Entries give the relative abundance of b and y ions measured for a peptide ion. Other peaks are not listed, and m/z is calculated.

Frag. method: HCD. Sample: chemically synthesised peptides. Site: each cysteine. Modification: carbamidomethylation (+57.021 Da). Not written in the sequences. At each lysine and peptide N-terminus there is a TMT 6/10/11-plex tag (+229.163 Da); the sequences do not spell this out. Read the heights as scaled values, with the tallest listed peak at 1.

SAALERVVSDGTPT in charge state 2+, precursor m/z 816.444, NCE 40
<pre>
120.066 <0.01> y1+
217.118 <1.00> y2+
317.202 <0.23> b1+
318.166 <0.03> y3+
388.239 <0.20> b2+
459.276 <0.42> b3+
478.790 <0.04> b7++
528.324 <0.05> b8++
571.840 <0.06> b9++
572.361 <0.42> b4+
629.354 <0.71> b10++
657.864 <0.13> b11++
701.403 <0.23> b5+
708.388 <0.06> b12++
756.915 <0.03> b13++
857.504 <0.03> b6+
931.484 <0.05> y9+
956.573 <0.02> b7+
1055.641 <0.01> b8+
1060.527 <0.01> y10+
1173.611 <0.02> y11+
1244.648 <0.03> y12+
1257.700 <0.13> b10+
1314.721 <0.03> b11+
1415.769 <0.04> b12+
</pre>

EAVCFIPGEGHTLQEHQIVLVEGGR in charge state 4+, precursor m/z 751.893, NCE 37
<pre>
175.119 <0.06> y1+
232.140 <0.01> y2+
289.162 <0.22> y3+
359.213 <0.07> b1+
418.204 <0.16> y4+
430.250 <0.21> b2+
517.273 <0.18> y5+
529.318 <0.59> b3+
554.317 <0.03> y10++
630.357 <0.28> y6+
686.024 <0.07> y19+++
689.349 <1.00> b4+
713.853 <0.05> b11++
721.688 <0.01> b17+++
729.425 <0.33> y7+
739.410 <0.03> y13++
764.377 <0.02> b12++
789.934 <0.05> y14++
792.405 <0.01> b19+++
836.417 <0.78> b5+
842.509 <0.25> y8+
858.463 <0.05> y15++
884.948 <0.02> b14++
886.974 <0.07> y16++
949.501 <0.24> b6+
951.495 <0.05> y17++
970.568 <0.16> y9+
980.006 <0.05> y18++
1028.532 <0.33> y19++
1107.627 <0.13> y10+
1236.670 <0.09> y11+
1364.728 <0.09> y12+
1426.699 <0.02> b11+
1477.812 <0.06> y13+
1578.860 <0.05> y14+
</pre>

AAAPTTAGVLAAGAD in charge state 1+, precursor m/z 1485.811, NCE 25
<pre>
301.207 <0.07> b1+
372.244 <0.13> b2+
443.282 <0.44> b3+
641.382 <0.09> b5+
742.430 <0.20> b6+
813.467 <0.37> b7+
870.488 <0.14> b8+
969.557 <0.77> b9+
1043.537 <0.40> y12+
1082.641 <0.76> b10+
1153.678 <0.88> b11+
1224.715 <1.00> b12+
1281.736 <0.25> b13+
1352.774 <0.40> b14+
</pre>

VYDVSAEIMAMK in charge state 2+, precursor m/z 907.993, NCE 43
<pre>
329.239 <0.46> b1+
376.276 <0.36> y1+
492.302 <0.18> b2+
507.316 <0.20> y2+
578.353 <0.20> y3+
607.329 <1.00> b3+
706.397 <0.18> b4+
709.394 <0.20> y4+
793.429 <0.19> b5+
822.478 <0.10> y5+
864.466 <0.13> b6+
951.520 <0.04> y6+
993.509 <0.33> b7+
1022.558 <0.03> y7+
1106.593 <0.10> b8+
1109.590 <0.06> y8+
1208.658 <0.03> y9+
1237.634 <0.05> b9+
</pre>

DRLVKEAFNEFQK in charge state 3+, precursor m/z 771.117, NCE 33
<pre>
345.197 <0.62> b1+
376.276 <1.00> y1+
501.298 <0.15> b2+
504.334 <0.46> y2+
535.858 <0.15> b5++
600.379 <0.54> b6++
635.898 <0.31> b7++
651.403 <0.46> y3+
709.432 <0.15> b8++
713.451 <0.15> b4+
766.453 <0.46> b9++
780.445 <0.23> y4+
830.975 <0.46> b10++
849.485 <0.08> y10++
894.488 <0.15> y5+
904.509 <0.15> b11++
906.027 <0.15> y11++
968.538 <0.15> b12++
1112.594 <0.15> y7+
</pre>

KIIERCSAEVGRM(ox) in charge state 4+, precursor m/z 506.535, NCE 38
<pre>
166.053 <0.26> y1+
294.218 <0.31> b1++
350.760 <0.24> b2++
361.167 <0.03> y9+++
366.918 <0.38> b5+++
379.176 <0.15> y3+
407.302 <0.41> b3++
420.262 <0.10> b6+++
449.272 <0.15> b7+++
471.823 <0.57> b4++
472.951 <0.11> b8+++
478.244 <0.22> y4+
515.966 <1.00> b9+++
548.988 <0.25> b10+++
549.874 <0.14> b5++
567.996 <0.55> b11+++
587.428 <0.03> b1+
607.287 <0.11> y5+
620.029 <0.03> b12+++
678.324 <0.05> y6+
708.924 <0.04> b8++
773.445 <0.28> b9++
822.979 <0.06> b10++
851.490 <0.10> b11++
</pre>

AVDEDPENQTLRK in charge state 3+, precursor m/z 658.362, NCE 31
<pre>
301.207 <0.02> b1+
376.276 <0.02> y1+
400.276 <0.02> b2+
494.809 <0.07> y6++
515.303 <0.05> b3+
607.856 <1.00> y8++
644.345 <0.03> b4+
665.370 <0.03> y9++
729.891 <0.09> y10++
759.372 <0.40> b5+
787.405 <0.03> y11++
799.405 <0.01> b12++
836.939 <0.04> y12++
985.468 <0.03> b7+
</pre>

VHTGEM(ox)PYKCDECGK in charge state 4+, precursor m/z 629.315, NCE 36
<pre>
233.652 <0.07> b2++
284.176 <0.08> b3++
297.168 <0.02> y3++
312.687 <0.14> b4++
329.239 <0.13> b1+
376.276 <0.05> y1+
377.208 <0.57> b5++
433.297 <0.23> y2+
450.726 <0.37> b6++
452.233 <0.01> y7+++
466.298 <0.26> b2+
499.252 <0.01> b7++
506.611 <0.03> b9+++
538.939 <0.14> y9+++
593.328 <0.23> y3+
598.297 <0.02> b11+++
624.367 <0.06> b4+
641.311 <0.01> b12+++
677.847 <0.27> y7++
722.370 <0.17> y4+
729.341 <0.02> y14+++
753.409 <0.22> b5+
759.378 <0.20> y8++
807.905 <1.00> y9++
837.397 <0.09> y5+
881.422 <0.04> y10++
900.445 <0.07> b6+
974.454 <0.01> y12++
997.428 <0.11> y6+
</pre>